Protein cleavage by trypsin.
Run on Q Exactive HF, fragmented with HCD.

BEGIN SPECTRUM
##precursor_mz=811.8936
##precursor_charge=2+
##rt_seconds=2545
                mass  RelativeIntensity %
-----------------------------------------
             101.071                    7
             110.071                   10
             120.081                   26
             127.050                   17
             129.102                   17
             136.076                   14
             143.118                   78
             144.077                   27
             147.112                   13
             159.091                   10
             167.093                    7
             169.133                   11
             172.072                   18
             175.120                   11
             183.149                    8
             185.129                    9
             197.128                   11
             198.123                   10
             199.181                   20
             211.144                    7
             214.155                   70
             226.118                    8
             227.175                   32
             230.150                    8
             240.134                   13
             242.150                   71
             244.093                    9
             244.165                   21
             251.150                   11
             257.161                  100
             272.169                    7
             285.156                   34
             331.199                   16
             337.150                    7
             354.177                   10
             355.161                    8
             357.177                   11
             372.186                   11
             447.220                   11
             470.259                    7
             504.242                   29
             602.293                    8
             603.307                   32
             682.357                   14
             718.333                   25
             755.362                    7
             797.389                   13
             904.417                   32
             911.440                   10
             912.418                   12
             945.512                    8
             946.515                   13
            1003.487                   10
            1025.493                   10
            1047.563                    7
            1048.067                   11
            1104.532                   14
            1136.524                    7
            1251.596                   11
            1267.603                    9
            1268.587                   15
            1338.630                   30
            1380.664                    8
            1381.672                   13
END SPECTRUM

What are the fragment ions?
147.11 = y1, 447.22 = y4, 504.24 = y5, 603.31 = y6, 718.33 = y7, 904.42 = y8, 1003.49 = y9, 1104.53 = y10, 1251.60 = y11, 1338.63 = y12, 172.07 = b1, 285.16 = b2, 372.19 = b3, 129.10 = y1-H2O, 354.18 = b3-H2O, 355.16 = b3-NH3, 602.29 = b5-H2O, 144.08 = a1, 257.16 = a2, 244.09 = internal QD, 101.07 = imm Q, 120.08 = imm F, 159.09 = imm W

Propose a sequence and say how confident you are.
(cam)-NISFTVWDVGGQDK 0.85